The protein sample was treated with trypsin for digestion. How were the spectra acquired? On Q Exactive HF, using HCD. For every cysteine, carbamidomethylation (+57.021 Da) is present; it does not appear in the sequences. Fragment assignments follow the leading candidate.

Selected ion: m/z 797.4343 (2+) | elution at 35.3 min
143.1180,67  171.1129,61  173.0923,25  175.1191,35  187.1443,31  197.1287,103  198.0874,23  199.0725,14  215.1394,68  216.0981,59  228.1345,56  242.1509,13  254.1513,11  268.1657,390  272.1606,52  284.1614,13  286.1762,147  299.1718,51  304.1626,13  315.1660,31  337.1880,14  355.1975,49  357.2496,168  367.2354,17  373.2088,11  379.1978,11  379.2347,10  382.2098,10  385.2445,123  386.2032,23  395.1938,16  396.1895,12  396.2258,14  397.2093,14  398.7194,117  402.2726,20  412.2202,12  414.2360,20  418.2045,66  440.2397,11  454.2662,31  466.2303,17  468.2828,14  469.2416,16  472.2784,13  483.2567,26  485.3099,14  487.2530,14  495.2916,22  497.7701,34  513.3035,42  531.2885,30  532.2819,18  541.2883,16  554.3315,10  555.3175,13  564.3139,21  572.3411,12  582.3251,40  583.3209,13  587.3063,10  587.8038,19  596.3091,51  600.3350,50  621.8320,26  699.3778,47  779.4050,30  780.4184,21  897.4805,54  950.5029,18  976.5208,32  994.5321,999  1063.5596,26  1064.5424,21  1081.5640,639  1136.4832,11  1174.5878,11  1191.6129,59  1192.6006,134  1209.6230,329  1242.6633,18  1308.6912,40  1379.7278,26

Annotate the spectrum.
175.1191 (y1 +R); 304.1626 (y2 +E); 418.2045 (y3 +N); 531.2885 (y4 +I); 699.3778 (y6 +PA); 398.7194 (y7^2+ +P); 897.4805 (y8 +T); 994.5321 (y9 +P); 497.7701 (y9^2+); 1081.5640 (y10 +S); 541.2883 (y10^2+); 1209.6230 (y11 +Q); 1308.6912 (y12 +V); 1379.7278 (y13 +A); 215.1394 (b2 +LT); 286.1762 (b3 +A); 385.2445 (b4 +V); 513.3035 (b5 +Q); 600.3350 (b6 +S); 779.4050 (y7-NH3); 440.2397 (y8-H2O^2+); 976.5208 (y9-H2O); 1064.5424 (y10-NH3); 532.2819 (y10-H2O^2+); 1191.6129 (y11-H2O); 1192.6006 (y11-NH3); 596.3091 (y11-H2O^2+); 197.1287 (b2-H2O); 268.1657 (b3-H2O); 367.2354 (b4-H2O); 495.2916 (b5-H2O); 582.3251 (b6-H2O); 780.4184 (b8-H2O); 187.1443 (a2); 357.2496 (a4); 485.3099 (a5); 572.3411 (a6); 143.1180 (internal AV-CO); 171.1129 (internal AV); 173.0923 (internal TA); 198.0874 (internal QS-H2O); 216.0981 (internal QS); 228.1345 (internal VQ); 254.1513 (internal TAV-H2O); 272.1606 (internal TAV); 299.1718 (internal AVQ); 315.1660 (internal VQS); 379.2347 (internal PPAI); 386.2032 (internal AVQS); 396.2258 (internal PAIN); 412.2202 (internal VQSP)

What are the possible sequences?
* LTAVQSPTPPAINER - 99%

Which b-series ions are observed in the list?
b2, b3, b4, b5 and b6.

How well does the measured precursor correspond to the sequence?
theoretical_mz=797.4334; error=+1.1 ppm.

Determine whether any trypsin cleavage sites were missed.
No site was missed.

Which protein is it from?
Slr1505 protein (slr1505, P73943), residues 156 to 170.